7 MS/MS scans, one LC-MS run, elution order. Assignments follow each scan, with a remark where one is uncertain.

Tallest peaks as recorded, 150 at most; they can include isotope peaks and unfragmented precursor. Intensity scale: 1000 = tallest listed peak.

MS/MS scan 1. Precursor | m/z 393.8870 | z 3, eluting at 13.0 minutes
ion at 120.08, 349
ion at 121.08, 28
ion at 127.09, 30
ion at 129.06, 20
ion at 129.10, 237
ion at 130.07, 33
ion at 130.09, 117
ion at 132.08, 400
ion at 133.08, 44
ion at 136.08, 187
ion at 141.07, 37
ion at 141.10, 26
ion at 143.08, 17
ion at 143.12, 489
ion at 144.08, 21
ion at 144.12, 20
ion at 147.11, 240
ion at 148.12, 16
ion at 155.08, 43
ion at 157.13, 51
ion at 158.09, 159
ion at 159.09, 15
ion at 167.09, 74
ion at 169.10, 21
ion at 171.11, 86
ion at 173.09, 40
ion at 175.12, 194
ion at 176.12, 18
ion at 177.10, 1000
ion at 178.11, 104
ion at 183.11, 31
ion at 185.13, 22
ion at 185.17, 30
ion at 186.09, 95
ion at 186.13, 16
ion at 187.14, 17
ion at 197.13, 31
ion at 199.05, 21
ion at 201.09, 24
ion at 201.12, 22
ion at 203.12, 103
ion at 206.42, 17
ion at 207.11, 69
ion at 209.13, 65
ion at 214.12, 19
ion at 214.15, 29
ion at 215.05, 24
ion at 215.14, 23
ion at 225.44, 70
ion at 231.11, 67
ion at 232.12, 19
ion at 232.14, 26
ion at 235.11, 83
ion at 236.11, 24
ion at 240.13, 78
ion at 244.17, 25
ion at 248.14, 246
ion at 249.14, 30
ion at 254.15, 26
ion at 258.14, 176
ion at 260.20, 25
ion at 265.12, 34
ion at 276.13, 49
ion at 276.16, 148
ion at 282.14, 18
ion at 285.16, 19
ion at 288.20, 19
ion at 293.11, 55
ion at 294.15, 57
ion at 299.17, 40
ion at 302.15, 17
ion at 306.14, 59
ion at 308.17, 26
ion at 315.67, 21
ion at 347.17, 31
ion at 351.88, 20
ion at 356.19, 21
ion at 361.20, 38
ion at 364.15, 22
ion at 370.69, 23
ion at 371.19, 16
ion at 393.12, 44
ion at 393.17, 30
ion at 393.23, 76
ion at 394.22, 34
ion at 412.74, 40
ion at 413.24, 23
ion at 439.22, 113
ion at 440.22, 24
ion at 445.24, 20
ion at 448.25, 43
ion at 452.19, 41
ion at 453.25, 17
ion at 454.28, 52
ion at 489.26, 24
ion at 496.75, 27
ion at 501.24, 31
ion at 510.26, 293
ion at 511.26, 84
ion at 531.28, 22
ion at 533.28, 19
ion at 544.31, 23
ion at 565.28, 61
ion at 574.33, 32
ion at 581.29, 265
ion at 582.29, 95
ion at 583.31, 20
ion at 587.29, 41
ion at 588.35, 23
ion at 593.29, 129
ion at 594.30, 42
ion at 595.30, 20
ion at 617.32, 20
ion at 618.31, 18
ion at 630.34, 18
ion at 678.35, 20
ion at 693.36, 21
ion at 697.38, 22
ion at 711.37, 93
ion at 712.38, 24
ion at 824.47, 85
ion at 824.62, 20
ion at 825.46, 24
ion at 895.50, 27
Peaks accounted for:
147.11: y1 +K
260.20: y2 +I
454.28: y3 +H[Carbamidomethyl]
711.37: y5 +EQ
824.47: y6 +L
412.74: y6^2
895.50: y7 +A
448.25: y7^2
299.17: y7^3
171.11: b2 +AV
285.16: b3 +N
356.19: b4 +A
129.10: y1-H2O
130.09: y1-NH3
693.36: y5-H2O
581.29: b6-NH3
143.12: a2
452.19: internal EQH[Carbamidomethyl]
144.12: a2 isotope
148.12: y1 isotope
413.24: y6^2 isotope
582.29: b6-NH3 isotope
712.38: y5 isotope
Top hit: AVNALEQH[Carbamidomethyl]IK (prob. 75%)

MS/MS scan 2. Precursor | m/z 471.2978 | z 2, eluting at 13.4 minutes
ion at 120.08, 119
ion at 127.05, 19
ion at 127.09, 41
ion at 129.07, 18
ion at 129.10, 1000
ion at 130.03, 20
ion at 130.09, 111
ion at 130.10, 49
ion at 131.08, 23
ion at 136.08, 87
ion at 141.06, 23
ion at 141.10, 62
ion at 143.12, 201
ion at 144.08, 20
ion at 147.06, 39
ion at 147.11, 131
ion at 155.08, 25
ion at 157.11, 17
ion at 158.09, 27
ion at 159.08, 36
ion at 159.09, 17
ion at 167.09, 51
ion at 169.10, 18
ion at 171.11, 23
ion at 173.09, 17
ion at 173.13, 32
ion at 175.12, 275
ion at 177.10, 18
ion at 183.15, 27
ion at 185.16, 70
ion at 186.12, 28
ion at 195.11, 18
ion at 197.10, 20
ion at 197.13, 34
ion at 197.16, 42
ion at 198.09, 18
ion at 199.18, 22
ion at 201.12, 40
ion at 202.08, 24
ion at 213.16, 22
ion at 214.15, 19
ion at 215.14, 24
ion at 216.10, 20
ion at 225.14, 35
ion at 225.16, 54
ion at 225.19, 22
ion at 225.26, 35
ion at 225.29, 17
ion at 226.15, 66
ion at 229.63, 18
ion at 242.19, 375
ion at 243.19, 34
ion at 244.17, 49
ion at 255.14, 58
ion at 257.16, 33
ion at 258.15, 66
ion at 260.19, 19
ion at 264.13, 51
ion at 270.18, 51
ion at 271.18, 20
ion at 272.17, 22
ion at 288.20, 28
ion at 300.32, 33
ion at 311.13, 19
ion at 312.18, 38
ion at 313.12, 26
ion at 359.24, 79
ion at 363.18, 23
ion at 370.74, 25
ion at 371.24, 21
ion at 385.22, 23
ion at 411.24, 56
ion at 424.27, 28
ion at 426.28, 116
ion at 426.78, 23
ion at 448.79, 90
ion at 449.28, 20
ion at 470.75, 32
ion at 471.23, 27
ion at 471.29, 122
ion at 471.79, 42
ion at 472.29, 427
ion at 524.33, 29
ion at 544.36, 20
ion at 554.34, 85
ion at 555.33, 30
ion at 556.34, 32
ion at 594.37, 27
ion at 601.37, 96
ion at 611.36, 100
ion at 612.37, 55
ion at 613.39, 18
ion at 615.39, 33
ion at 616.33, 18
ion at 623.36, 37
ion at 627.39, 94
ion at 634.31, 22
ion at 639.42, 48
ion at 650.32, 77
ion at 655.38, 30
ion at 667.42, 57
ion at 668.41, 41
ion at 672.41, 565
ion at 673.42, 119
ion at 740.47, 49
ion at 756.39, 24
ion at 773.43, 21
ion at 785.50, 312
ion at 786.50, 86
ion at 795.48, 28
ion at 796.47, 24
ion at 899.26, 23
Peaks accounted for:
147.11: y1 +K
672.41: y5
171.11: b1 +[Carbamidomethyl]-L
270.18: b2 +V
426.28: b3 +R
554.34: b4 +Q
667.42: b5 +L
795.48: b6 +Q
129.10: y1-H2O
130.09: y1-NH3
257.16: y2-H2O
258.15: y2-NH3
655.38: y5-NH3
143.12: a1
242.19: a2
639.42: a5
471.29: precursor^2
130.10: y1-H2O isotope
243.19: a2 isotope
471.79: precursor^2 isotope
673.42: y5 isotope
Top hit: [Carbamidomethyl]-LVRQLQK (prob. 70%)

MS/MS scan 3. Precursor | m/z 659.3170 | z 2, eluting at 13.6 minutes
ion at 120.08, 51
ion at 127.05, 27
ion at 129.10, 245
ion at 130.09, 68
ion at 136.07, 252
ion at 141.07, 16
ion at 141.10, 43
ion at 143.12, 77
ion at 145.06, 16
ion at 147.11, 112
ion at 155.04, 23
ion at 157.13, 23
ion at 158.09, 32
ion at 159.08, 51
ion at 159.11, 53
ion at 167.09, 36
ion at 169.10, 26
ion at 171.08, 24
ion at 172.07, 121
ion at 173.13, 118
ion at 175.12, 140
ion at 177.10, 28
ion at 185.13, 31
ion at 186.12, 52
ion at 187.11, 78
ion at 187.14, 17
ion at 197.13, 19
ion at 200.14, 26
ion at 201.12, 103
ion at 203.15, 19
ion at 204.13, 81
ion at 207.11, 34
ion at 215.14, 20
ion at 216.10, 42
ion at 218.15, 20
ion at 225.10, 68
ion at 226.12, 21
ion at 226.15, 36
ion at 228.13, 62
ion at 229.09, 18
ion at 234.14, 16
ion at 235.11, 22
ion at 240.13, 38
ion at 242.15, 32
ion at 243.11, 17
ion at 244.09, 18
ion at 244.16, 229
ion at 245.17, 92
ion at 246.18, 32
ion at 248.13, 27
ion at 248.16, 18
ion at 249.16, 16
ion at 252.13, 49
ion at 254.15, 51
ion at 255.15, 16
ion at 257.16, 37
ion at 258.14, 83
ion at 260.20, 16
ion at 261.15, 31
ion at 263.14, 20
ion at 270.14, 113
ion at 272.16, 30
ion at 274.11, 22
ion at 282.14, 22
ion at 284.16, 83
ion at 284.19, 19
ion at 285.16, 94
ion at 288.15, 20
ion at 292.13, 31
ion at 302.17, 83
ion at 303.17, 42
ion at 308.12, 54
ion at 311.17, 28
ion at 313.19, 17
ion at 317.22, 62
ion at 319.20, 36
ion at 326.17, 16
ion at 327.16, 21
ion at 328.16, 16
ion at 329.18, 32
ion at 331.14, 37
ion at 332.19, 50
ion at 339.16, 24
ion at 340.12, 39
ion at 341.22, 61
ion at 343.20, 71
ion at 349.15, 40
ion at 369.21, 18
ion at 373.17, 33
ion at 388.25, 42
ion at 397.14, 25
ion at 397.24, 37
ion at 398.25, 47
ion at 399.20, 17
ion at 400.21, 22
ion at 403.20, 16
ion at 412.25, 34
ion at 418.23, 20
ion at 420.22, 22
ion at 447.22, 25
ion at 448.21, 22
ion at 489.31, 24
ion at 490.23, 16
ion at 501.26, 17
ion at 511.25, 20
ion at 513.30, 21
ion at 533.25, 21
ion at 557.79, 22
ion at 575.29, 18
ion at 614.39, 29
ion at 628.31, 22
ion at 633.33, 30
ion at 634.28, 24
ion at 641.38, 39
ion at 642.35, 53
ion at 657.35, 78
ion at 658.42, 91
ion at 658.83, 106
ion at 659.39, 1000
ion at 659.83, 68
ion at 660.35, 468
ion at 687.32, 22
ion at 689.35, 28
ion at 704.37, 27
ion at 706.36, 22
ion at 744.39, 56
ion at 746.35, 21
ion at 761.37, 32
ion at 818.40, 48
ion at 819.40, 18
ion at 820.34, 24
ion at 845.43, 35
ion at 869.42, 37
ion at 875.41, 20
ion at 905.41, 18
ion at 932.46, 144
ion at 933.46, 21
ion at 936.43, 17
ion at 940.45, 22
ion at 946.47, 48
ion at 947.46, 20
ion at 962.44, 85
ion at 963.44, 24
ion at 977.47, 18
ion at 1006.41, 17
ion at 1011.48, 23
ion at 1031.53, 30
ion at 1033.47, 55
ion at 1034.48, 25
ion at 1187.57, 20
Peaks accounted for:
147.11: y1 +K
246.18: y2 +V
575.29: y5 +VDD
689.35: y6 +N
875.41: y7 +E[Carbamidomethyl]
962.44: y8 +S
1033.47: y9 +A
172.07: b2 +GN
285.16: b3 +L
129.10: y1-H2O
130.09: y1-NH3
343.20: y3-H2O
155.04: b2-NH3
339.16: b4-NH3
257.16: a3
963.44: y8 isotope
1034.48: y9 isotope
Top hit: GNLASE[Carbamidomethyl]NVDDVK (prob. 35%)

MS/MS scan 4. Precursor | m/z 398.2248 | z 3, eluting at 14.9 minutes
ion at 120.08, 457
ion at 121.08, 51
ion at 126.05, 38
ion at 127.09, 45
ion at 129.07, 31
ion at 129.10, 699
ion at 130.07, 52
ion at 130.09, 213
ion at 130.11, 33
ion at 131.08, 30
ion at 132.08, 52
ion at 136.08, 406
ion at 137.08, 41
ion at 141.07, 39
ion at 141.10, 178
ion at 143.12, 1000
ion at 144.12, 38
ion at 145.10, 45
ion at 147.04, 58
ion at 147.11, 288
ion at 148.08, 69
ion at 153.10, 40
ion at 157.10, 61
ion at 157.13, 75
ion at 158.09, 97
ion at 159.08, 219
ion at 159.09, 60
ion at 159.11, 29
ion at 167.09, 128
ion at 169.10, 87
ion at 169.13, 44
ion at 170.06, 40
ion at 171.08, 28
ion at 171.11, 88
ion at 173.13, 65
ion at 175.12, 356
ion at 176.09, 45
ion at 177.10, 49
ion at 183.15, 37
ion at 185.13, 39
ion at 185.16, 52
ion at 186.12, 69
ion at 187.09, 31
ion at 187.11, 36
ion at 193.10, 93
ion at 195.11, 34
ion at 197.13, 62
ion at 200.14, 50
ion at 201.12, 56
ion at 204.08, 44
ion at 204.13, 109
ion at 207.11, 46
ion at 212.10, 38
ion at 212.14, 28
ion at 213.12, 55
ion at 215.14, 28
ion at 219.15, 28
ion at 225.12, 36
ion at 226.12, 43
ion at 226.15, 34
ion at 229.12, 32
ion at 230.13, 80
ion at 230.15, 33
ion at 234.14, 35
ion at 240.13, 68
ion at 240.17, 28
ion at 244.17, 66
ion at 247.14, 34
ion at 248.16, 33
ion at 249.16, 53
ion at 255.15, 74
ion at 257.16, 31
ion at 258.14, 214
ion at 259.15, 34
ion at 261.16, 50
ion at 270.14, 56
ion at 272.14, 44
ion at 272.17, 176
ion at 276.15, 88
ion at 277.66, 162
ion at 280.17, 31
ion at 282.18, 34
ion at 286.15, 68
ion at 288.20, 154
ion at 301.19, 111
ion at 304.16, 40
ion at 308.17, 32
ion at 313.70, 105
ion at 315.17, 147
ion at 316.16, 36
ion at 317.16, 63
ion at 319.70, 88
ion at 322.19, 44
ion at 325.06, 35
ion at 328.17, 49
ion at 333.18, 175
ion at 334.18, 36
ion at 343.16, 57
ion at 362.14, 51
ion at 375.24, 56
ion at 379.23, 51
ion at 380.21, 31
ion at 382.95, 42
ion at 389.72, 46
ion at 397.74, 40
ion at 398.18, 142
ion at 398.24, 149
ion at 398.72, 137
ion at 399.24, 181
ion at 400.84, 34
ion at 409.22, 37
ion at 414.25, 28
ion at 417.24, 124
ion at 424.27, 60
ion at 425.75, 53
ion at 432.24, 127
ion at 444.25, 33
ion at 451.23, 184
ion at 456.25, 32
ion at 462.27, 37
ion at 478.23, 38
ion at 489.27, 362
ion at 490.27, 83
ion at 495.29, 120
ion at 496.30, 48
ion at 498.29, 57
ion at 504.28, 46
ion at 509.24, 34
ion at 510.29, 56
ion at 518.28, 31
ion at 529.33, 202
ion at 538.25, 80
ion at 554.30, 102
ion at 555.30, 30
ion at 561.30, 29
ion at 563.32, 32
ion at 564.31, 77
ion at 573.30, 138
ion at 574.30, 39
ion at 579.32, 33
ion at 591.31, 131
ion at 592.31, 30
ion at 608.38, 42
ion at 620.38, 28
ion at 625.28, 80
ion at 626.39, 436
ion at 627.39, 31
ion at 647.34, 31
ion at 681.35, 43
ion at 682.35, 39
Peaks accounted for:
147.11: y1 +K
333.18: y2 +E[Carbamidomethyl]
167.09: y2^2
432.24: y3 +V
489.27: y4 +G
375.24: b3 +KFV
504.28: b4 +E
591.31: b5 +S
129.10: y1-H2O
130.09: y1-NH3
315.17: y2-H2O
573.30: b5-H2O
563.32: a5
240.13: internal SLG-H2O
258.14: internal SLG
343.16: internal GVE[Carbamidomethyl]
120.08: imm F
121.08: imm F isotope
130.11: y1-H2O isotope
259.15: internal SLG isotope
334.18: y2 isotope
490.27: y4 isotope
574.30: b5-H2O isotope
592.31: b5 isotope
Top hit: KFVESLGVE[Carbamidomethyl]K (prob. 75%)

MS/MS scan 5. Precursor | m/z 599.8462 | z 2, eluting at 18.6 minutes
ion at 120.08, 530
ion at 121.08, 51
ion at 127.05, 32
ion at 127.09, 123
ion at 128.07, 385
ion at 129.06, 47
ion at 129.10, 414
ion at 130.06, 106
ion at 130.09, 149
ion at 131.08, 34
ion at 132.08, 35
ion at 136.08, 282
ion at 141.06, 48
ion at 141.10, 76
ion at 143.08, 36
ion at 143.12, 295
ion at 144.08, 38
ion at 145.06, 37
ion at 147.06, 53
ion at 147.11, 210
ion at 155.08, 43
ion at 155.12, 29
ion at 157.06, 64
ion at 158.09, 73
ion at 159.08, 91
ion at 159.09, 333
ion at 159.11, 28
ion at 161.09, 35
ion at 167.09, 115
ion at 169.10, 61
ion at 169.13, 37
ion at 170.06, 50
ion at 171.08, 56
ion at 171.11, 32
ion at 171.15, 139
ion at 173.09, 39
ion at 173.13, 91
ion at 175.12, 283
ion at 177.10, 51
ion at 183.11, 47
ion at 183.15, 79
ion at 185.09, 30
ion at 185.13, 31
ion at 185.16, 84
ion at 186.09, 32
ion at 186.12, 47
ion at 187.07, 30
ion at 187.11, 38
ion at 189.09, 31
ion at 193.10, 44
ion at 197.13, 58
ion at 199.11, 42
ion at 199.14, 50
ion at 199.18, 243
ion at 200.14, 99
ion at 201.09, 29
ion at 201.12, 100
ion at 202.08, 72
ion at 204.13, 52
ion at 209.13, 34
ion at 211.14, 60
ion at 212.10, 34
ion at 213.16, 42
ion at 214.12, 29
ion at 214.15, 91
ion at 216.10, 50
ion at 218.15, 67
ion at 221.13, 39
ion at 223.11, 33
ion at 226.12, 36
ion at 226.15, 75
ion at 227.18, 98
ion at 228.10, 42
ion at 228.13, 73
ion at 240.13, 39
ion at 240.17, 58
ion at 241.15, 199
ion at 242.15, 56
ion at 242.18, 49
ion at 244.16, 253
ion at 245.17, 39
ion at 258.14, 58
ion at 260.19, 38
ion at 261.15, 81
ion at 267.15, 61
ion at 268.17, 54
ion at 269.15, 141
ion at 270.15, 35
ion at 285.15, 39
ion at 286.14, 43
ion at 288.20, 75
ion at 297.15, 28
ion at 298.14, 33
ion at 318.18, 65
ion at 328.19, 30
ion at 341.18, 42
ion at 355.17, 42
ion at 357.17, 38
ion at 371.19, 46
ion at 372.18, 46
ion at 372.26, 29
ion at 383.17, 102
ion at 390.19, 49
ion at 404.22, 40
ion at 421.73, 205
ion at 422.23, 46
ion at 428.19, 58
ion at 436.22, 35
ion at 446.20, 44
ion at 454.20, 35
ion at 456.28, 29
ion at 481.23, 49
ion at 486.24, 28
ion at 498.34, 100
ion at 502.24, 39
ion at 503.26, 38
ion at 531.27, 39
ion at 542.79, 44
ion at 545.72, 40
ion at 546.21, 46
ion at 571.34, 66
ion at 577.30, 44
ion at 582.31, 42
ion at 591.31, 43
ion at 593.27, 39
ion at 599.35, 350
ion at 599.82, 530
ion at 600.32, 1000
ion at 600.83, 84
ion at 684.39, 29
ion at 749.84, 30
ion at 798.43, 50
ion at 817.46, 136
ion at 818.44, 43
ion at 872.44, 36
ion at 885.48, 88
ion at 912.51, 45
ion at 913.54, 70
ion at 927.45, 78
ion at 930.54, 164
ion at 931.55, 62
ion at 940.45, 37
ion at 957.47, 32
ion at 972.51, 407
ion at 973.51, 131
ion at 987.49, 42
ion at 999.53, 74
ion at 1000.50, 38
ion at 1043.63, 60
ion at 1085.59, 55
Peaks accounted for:
175.12: y1 +R
288.20: y2 +L
498.34: y4 +PI
684.39: y5 +E[Carbamidomethyl]
885.48: y7 +SN
972.51: y8 +S
1085.59: y9 +L
227.18: b2 +IL
158.09: y1-NH3
199.18: a2
973.51: y8 isotope
Top hit: ILSSNE[Carbamidomethyl]PILR (prob. 70%)

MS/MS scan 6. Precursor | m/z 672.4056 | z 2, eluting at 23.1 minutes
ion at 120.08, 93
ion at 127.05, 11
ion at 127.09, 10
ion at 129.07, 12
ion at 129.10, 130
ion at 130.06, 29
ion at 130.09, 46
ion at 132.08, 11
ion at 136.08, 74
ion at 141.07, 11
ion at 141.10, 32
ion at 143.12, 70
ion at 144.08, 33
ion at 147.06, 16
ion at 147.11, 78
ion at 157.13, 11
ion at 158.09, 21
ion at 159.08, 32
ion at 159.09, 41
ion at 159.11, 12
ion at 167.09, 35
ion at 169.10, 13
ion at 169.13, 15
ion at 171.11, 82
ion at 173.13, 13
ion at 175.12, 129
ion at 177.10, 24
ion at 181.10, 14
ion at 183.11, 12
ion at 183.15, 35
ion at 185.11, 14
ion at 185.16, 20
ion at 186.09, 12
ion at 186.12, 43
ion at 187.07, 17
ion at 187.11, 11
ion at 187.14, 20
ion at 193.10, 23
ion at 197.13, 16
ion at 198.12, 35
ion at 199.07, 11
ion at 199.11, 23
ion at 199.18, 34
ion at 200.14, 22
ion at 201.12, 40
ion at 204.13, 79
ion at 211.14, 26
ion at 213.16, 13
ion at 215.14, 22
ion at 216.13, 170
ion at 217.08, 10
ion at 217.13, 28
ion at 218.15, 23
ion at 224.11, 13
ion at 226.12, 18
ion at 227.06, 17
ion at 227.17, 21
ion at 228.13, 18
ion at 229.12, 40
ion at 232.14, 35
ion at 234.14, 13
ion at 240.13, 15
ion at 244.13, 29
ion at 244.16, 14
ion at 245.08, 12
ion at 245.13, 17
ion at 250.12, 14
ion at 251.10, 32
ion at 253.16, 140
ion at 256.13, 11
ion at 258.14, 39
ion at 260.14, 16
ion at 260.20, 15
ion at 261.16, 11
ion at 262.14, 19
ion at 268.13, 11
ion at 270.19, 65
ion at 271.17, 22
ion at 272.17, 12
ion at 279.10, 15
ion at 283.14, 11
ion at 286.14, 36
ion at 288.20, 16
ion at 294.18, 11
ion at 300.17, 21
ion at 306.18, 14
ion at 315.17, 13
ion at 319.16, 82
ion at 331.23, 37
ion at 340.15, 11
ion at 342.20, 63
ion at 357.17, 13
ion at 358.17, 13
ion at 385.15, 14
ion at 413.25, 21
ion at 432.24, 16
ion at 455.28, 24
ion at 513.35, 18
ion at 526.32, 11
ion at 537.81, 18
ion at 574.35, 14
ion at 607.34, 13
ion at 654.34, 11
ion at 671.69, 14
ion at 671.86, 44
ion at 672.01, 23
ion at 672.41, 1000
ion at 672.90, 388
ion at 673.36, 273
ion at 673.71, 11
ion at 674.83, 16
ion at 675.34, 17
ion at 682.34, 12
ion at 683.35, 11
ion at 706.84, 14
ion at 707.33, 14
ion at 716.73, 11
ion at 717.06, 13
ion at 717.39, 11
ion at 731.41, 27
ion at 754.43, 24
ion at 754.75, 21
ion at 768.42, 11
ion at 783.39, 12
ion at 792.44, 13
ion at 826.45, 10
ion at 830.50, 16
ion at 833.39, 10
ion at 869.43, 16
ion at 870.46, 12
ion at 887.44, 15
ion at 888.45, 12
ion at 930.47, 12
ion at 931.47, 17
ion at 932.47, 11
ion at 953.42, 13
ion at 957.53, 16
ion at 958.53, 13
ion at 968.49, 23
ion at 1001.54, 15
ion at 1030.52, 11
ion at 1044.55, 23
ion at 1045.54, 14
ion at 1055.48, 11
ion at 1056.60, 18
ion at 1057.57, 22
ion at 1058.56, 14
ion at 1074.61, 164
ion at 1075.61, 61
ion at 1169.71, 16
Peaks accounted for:
175.12: y1 +R
288.20: y2 +L
731.41: y6
830.50: y7 +V
1074.61: y9 +PF
537.81: y9^2
270.19: b2 +IR
957.53: b8
1056.60: b9 +V
158.09: y1-NH3
271.17: y2-NH3
1057.57: y9-NH3
607.34: y10-NH3^2
253.16: b2-NH3
120.08: imm F
958.53: b8 isotope
1075.61: y9 isotope
Top hit: IRPFVVC[Propionamide]AVLR (prob. 60%)

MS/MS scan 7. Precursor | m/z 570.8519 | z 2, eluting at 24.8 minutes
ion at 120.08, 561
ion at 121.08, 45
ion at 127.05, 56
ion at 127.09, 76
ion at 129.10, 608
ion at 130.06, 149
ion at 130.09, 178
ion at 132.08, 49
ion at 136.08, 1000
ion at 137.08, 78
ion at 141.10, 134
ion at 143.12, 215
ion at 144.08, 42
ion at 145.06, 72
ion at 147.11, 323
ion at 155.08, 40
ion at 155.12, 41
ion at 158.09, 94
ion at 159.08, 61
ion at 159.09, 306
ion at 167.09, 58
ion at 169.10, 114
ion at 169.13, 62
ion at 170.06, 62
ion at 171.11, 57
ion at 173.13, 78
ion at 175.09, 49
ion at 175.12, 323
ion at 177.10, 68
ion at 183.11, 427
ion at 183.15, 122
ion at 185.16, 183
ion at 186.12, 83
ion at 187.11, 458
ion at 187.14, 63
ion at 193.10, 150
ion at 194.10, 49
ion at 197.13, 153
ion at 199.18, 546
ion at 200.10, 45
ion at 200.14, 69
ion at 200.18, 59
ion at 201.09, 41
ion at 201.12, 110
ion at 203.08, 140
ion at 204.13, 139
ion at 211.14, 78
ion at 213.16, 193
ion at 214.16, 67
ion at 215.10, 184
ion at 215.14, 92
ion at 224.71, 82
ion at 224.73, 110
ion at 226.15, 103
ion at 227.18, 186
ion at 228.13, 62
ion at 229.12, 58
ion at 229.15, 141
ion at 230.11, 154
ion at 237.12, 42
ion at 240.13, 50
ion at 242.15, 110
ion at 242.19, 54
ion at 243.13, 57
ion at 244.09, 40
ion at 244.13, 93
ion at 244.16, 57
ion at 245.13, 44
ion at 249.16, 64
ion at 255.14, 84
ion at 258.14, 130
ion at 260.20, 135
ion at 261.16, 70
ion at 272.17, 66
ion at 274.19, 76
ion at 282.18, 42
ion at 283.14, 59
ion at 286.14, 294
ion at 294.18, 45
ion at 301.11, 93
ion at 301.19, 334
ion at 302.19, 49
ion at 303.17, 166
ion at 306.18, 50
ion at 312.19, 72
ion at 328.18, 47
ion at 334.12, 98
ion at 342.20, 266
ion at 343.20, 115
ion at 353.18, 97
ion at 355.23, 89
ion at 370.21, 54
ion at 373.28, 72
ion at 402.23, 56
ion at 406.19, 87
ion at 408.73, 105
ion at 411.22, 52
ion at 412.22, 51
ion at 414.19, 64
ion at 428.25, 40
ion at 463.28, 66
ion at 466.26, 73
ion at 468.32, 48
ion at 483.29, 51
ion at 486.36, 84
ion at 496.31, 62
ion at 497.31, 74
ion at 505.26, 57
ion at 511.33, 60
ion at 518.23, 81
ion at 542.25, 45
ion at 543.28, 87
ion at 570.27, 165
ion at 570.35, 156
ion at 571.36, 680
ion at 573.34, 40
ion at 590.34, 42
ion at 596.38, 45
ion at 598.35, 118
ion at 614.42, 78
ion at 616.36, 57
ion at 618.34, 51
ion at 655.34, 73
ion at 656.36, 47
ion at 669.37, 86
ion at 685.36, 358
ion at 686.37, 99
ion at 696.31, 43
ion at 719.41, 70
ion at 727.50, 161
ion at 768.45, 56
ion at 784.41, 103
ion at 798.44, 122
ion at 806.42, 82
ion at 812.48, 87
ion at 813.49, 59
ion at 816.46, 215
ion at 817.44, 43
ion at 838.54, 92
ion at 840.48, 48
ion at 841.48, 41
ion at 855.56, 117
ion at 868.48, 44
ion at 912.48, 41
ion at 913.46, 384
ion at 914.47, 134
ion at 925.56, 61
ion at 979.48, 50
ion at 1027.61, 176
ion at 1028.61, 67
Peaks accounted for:
147.11: y1 +K
260.20: y2 +I
373.28: y3 +L
486.36: y4 +L
614.42: y5 +Q
727.50: y6 +L
855.56: y7 +Q
1027.61: y8 +D[Carbamidomethyl]
286.14: b2 +LD[Carbamidomethyl]
414.19: b3 +Q
655.34: b5 +LQ
129.10: y1-H2O
130.09: y1-NH3
242.19: y2-H2O
838.54: y7-NH3
258.14: a2
1028.61: y8 isotope
Top hit: LD[Carbamidomethyl]QLQLLIK (prob. 35%) or [Carbamidomethyl]-LDQLQLLIK (prob. 5%)

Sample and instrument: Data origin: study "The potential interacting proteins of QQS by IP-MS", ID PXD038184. The analysed material came from Arabidopsis thaliana. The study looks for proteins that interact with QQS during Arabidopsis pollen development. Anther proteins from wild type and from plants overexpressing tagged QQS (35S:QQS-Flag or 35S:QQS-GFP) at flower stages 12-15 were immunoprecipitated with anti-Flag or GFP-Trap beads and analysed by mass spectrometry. Experimental condition: material: anthers; time: flower stage 12-15; extract: immunoprecipitate. The proteins were cleaved with trypsin. Acquisition details: instrument LTQ, fragmentation HCD.